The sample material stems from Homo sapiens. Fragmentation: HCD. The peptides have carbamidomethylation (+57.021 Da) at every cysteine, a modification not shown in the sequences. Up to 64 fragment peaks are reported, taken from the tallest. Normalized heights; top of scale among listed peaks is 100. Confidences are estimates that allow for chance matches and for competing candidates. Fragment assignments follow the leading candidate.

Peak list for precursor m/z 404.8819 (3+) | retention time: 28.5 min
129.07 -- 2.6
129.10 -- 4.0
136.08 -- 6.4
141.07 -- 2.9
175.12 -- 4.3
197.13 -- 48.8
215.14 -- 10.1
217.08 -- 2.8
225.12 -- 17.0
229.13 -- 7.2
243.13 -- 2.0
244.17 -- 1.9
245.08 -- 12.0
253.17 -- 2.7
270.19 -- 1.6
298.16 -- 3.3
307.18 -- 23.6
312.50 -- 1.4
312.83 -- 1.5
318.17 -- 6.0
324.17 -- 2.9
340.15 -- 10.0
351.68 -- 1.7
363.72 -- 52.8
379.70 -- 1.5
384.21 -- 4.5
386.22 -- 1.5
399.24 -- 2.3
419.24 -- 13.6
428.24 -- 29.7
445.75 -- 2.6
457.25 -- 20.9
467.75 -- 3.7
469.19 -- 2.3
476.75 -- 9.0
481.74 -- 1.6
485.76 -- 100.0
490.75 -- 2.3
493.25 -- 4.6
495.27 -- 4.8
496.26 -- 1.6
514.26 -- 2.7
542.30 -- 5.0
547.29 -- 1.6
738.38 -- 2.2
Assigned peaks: 175.12 [y1+ +R], 457.25 [y4+ +PGQ], 229.13 [y4++], 307.18 [y5++ +R], 363.72 [y6++ +L], 428.24 [y7++ +E], 485.76 [y8++ +D], 324.17 [y8+++], 542.30 [y9++ +L], 243.13 [b2+ +EL], 419.24 [y7-H2O++], 476.75 [y8-H2O++], 225.12 [b2-H2O+], 340.15 [b3-H2O+], 469.19 [b4-H2O+], 738.38 [b6-H2O+], 215.14 [a2+], 217.08 [int. DE-CO], 245.08 [int. DE], 270.19 [int. LR], 399.24 [int. ELR], 514.26 [int. DELR]
Hits:
  ELDELRPGQR: 99%
Molecular formula: C50H85N17O18
Precursor mass error: -1.6 ppm
Explained intensity: 75%
Taxon: Homo sapiens
Measured neutral mass: 1211.624 Da
Order not shown by the fragments: P7-Q9